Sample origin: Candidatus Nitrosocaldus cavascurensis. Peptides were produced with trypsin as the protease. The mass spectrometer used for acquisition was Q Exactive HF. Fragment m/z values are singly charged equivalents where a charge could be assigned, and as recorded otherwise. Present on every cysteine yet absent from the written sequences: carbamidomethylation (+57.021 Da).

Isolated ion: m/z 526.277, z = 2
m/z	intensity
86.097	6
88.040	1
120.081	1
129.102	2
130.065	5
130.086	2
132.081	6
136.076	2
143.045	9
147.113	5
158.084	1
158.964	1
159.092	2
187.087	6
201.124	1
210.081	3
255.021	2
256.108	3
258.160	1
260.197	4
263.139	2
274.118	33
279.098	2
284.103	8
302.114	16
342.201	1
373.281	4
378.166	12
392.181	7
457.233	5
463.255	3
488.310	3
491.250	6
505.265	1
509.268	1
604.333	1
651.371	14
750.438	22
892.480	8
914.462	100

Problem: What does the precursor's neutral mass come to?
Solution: The m/z less the proton mass (1.00728), all multiplied by 2, is 1050.539 Da.

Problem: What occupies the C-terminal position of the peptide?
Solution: Lysine, K.

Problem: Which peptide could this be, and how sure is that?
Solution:
1. DWVYDLIK, very strong

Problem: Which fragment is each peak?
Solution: {"a2+": 274.118, "y6+": 750.438, "b2+": 302.114, "y5+": 651.371, "VYD internal": 378.166, "b2-H2O+": 284.103, "YDL internal": 392.181, "VYDL internal": 491.250, "immonium L/I": 86.097, "y1+": 147.113, "y2+": 260.197, "y3+": 373.281, "y4+": 488.310, "y1-NH3+": 130.086, "immonium W": 159.092, "y1-H2O+": 129.102, "immonium Y": 136.076, "a1+": 88.040, "YDLI internal": 505.265, "DLI internal": 342.201}